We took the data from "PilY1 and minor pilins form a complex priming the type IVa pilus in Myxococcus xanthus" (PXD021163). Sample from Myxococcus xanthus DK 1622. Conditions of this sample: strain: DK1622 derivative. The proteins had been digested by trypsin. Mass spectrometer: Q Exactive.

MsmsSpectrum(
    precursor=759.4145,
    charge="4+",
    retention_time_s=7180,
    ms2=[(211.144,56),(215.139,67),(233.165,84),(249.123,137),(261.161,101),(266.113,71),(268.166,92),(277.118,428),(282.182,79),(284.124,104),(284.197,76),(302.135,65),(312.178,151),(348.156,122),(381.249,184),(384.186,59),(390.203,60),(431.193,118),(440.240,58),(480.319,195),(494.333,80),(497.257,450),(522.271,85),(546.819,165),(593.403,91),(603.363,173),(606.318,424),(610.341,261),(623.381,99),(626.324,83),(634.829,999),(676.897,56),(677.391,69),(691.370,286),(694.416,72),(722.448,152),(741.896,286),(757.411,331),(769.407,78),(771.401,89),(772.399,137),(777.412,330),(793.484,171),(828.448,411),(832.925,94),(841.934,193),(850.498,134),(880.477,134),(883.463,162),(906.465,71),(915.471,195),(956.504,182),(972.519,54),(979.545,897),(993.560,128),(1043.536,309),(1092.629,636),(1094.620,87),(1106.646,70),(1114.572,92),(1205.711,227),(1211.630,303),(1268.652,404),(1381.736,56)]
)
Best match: VPLAVLEAGELLFEATLGPASQAFLGQHR - fairly high
Formula: C139H220N36O40
Mass error: +0.0 ppm
Intensity explained: 86%
Bond coverage: 24 of 28
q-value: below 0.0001
Species: Myxococcus xanthus
Observed mass: 3033.629 Da
Residues whose order the peaks leave open: V1-A4, H28-R29
Peaks accounted for:
  312.178 y2 +HR
  440.240 y3 +Q
  497.257 y4 +G
  610.341 y5 +L
  757.411 y6 +F
  828.448 y7 +A
  956.504 y8 +Q
  1043.536 y9 +S
  522.271 y9²⁺
  1114.572 y10 +A
  1211.630 y11 +P
  606.318 y11²⁺
  1268.652 y12 +G
  634.829 y12²⁺
  1381.736 y13 +L
  691.370 y13²⁺
  741.896 y14²⁺ +T
  777.412 y15²⁺ +A
  841.934 y16²⁺ +E
  915.471 y17²⁺ +F
  381.249 b4
  480.319 b5 +V
  593.403 b6 +L
  722.448 b7 +E
  793.484 b8 +A
  850.498 b9 +G
  979.545 b10 +E
  1092.629 b11 +L
  1205.711 b12 +L
  832.925 y16-H2O²⁺
  906.465 y17-H2O²⁺
  211.144 int PL
  215.139 int TL
  233.165 int LF-CO
  249.123 int FE-CO
  261.161 int LF
  268.166 int LGP
  277.118 int FE
  282.182 int PLA
  284.124 int EAT-H2O
  284.197 int LAV
  302.135 int EAT
  348.156 int FEA
  384.186 int PASQ
  390.203 int LFE
  494.333 int PLAVL
  623.381 int PLAVLE